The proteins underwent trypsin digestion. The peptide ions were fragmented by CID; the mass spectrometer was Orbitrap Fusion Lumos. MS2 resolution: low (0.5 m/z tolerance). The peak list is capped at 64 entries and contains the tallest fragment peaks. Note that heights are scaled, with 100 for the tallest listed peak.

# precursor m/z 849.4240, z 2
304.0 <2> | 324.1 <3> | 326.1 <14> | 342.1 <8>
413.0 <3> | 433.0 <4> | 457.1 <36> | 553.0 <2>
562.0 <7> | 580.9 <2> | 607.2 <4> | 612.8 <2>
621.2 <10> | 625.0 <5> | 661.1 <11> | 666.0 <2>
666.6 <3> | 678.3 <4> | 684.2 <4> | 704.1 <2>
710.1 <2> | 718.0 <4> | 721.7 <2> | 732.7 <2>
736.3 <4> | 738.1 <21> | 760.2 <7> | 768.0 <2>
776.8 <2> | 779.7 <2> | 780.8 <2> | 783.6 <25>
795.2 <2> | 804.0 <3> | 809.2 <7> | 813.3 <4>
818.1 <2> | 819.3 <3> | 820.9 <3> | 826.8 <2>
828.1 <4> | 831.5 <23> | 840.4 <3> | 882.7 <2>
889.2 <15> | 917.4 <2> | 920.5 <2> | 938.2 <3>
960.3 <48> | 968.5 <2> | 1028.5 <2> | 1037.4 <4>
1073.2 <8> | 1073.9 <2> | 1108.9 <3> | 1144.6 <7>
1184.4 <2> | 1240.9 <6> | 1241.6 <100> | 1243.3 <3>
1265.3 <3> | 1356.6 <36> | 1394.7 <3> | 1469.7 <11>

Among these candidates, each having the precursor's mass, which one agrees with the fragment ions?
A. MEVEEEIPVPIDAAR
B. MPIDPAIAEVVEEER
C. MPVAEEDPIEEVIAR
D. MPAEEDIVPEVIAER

Option B.

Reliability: very strong
Annotated peaks:
1241.6 y11
960.3 y8
1356.6 y12
457.1 b4
783.6 y14++
738.1 b7
889.2 y7
661.1 y5
1469.7 y13
621.2 y11++
342.1 b3
1073.2 y9
1144.6 y10
809.2 b8
562.0 y4
760.2 y6
625.0 b6
607.2 b6-H2O
1037.4 b10
433.0 y3
938.2 b9
1265.3 b12
840.4 precursor-H2O++
324.1 b3-H2O
1394.7 b13
304.0 y2